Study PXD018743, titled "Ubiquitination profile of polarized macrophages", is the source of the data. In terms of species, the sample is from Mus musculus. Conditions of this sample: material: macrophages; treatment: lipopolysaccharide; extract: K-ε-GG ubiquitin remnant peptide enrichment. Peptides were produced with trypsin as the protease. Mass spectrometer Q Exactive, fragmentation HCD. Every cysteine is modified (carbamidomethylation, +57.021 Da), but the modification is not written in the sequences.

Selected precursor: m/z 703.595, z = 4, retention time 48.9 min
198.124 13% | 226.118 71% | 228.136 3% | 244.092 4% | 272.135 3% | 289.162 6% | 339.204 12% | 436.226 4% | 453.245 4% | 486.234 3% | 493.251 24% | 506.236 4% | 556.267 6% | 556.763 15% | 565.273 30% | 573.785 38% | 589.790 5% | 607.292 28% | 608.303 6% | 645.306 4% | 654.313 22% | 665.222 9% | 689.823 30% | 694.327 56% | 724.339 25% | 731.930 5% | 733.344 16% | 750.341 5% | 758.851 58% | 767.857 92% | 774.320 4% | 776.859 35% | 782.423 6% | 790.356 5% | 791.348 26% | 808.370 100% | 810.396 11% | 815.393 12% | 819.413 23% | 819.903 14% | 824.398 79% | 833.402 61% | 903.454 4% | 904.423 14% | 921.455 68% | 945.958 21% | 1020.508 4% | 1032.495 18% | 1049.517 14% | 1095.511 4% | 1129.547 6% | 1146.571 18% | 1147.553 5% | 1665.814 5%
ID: NEK[+114.0429]HLFHGTEASSLPQLNSNGFNR, high, 99%
Modifications: a diglycine remnant of ubiquitin on K3 | Explained intensity: 84% | Bond coverage: 17 of 23 | Species: Mus musculus | Precursor neutral mass: 2810.351 Da
Fragment ions:
198.124 13% internal-PQ-CO | 226.118 71% internal-PQ | 228.136 3% internal-LN | 244.092 4% b2+ | 272.135 3% y2-NH3+ | 289.162 6% y2+ | 339.204 12% internal-LPQ | 436.226 4% y3+ | 453.245 4% internal-PQLN | 486.234 3% b3+ | 493.251 24% y4+ | 506.236 4% unknown | 556.267 6% unknown | 556.763 15% unknown | 565.273 30% y10-NH3++ | 573.785 38% y10++ | 589.790 5% b9++ | 607.292 28% y5+ | 608.303 6% unknown | 645.306 4% b10-H2O++ | 654.313 22% b10++ | 665.222 9% unknown | 689.823 30% b11++ | 694.327 56% y6+ | 724.339 25% b12-H2O++ | 731.930 5% unknown | 733.344 16% b12++ | 750.341 5% unknown | 758.851 58% unknown | 767.857 92% b13-H2O++ | 774.320 4% unknown | 776.859 35% b13++ | 782.423 6% unknown | 790.356 5% y7-H2O+ | 791.348 26% y7-NH3+ | 808.370 100% y7+ | 810.396 11% unknown | 815.393 12% unknown | 819.413 23% unknown | 819.903 14% unknown | 824.398 79% b14-H2O++ | 833.402 61% b14++ | 903.454 4% y8-H2O+ | 904.423 14% y8-NH3+ | 921.455 68% y8+ | 945.958 21% b16++ | 1020.508 4% b7+ | 1032.495 18% y9-NH3+ | 1049.517 14% y9+ | 1095.511 4% unknown | 1129.547 6% y10-NH3+ | 1146.571 18% y10+ | 1147.553 5% unknown | 1665.814 5% b14+